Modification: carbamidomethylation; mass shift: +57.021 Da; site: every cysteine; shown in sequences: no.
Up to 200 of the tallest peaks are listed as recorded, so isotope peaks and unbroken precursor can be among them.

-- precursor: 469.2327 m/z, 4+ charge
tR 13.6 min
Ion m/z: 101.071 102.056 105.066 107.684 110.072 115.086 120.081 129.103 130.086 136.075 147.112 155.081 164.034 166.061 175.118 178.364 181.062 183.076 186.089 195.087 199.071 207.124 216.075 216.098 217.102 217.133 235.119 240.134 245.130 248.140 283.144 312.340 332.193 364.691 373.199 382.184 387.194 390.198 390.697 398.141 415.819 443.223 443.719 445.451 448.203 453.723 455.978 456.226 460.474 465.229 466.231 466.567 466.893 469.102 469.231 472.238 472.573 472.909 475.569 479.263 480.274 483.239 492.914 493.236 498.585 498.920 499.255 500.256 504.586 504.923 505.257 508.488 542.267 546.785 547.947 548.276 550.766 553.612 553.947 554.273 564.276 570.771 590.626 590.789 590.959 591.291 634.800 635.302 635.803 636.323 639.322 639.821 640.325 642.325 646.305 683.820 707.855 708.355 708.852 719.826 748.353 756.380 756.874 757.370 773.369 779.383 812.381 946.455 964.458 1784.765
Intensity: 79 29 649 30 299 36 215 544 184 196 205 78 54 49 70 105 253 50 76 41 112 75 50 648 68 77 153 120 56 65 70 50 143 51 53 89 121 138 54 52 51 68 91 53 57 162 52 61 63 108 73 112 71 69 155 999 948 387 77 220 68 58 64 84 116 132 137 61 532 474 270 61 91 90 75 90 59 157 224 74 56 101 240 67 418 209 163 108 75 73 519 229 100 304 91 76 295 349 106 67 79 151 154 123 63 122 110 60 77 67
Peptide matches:
1) SQFPHGQKGQHYFGQK, probability 99%
PTMs: none
Precursor error: -0.1 ppm
Intensity explained: 61%
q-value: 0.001
Protein: Semenogelin-2 (SEMG2, Q02383)
Position in protein: 37-52
Neutral mass: 1872.902 Da
Order not shown by the fragments: S1-Q2, G6-Q7, G9-Q10, G14-Q15
Peak assignments: 101.071 = Imm-Q; 110.072 = Imm-H; 120.081 = Imm-F; 129.103 = y1-H2O; 130.086 = y1-NH3; 136.075 = Imm-Y; 147.112 = y1; 186.089 = internal GQ; 195.087 = internal HG; 199.071 = b2-NH3; 207.124 = internal PH-CO; 216.098 = b2; 217.102 = b2 isotope; 217.133 = internal FP-CO; 235.119 = internal PH; 240.134 = y4++; 245.130 = internal FP; 332.193 = y3; 390.198 = y6++; 390.697 = y6++ isotope; 469.231 = p++++; 472.238 = y12+++; 472.573 = y12+++ isotope; 472.909 = y12+++ 2nd isotope; 479.263 = y4; 504.586 = y13+++; 504.923 = y13+++ isotope; 505.257 = y13+++ 2nd isotope; 546.785 = y9++; 548.276 = b10++; 553.612 = y14+++; 553.947 = y14+++ isotope; 639.322 = y11++; 639.821 = y11++ isotope; 640.325 = y11++ 2nd isotope; 642.325 = y5; 707.855 = y12++; 708.355 = y12++ isotope; 708.852 = y12++ 2nd isotope; 756.380 = y13++; 779.383 = y6; 964.458 = y8

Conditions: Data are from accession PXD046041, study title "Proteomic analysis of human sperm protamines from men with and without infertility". The sample derives from Homo sapiens. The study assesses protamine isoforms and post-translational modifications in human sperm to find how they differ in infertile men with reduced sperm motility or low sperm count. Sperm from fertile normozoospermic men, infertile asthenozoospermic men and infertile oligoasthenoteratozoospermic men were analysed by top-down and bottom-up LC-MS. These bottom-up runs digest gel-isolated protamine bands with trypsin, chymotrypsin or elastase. Sample details: material: sperm; extract: acid-extracted protamines, gel bands of protamine 1 and 2. Enzymatic digestion was performed using trypsin. Measurements were performed with Orbitrap Fusion Lumos as the instrument.